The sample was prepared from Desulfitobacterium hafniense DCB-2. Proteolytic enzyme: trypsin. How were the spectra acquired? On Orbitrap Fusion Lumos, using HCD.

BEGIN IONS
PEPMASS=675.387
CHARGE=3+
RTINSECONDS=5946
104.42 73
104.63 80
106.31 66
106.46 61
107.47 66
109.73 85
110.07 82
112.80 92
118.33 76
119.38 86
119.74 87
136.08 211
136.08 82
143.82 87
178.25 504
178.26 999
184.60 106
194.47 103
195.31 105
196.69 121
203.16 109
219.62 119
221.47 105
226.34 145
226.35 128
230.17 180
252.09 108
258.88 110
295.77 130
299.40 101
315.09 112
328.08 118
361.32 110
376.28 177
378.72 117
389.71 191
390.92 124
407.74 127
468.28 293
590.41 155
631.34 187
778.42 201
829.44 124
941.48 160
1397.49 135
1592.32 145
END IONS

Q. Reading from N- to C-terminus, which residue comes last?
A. K, that is, lysine.

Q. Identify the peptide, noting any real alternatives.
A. (tmt)-THYFYPPLADLTK(tmt), 0.99

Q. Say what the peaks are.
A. 110.07 is Imm-H, 136.08 is Imm-Y, 230.17 is whole tag, 376.28 is y1, 389.71 is b4(2+), 468.28 is b2, 590.41 is y3, 631.34 is b3, 778.42 is b4, 941.48 is b5